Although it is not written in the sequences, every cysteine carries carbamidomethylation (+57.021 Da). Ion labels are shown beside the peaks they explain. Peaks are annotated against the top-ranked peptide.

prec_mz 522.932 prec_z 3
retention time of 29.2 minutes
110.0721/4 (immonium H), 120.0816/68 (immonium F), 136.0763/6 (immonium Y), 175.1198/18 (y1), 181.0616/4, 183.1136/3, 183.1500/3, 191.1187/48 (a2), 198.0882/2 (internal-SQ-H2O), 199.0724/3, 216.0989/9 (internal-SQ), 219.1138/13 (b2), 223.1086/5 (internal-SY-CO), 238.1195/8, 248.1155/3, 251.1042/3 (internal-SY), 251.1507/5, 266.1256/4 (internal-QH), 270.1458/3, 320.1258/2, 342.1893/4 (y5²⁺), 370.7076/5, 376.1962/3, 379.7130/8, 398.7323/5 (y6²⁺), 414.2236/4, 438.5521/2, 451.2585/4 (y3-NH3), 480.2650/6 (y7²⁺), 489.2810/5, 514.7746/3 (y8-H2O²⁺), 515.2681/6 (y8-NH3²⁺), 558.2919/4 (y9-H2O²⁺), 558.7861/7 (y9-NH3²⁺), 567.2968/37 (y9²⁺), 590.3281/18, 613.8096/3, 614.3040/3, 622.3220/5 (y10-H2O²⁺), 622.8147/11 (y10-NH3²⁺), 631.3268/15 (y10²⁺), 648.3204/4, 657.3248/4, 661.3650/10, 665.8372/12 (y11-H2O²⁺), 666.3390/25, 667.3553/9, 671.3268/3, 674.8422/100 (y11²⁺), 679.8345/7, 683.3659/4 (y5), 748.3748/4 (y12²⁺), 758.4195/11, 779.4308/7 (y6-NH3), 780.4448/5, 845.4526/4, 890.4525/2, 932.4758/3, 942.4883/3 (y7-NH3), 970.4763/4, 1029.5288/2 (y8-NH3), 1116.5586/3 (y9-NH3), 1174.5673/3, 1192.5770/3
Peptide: AFSQSSYLSQHRR - very strong, 99%
Theoretical neutral mass: 1565.7699 Da | Species: Homo sapiens | Observed mass: 1565.774 Da | Residues whose order the peaks leave open: S9-R12

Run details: The sample comes from Homo sapiens. Digestion protease: trypsin. The peptide ions were fragmented by HCD.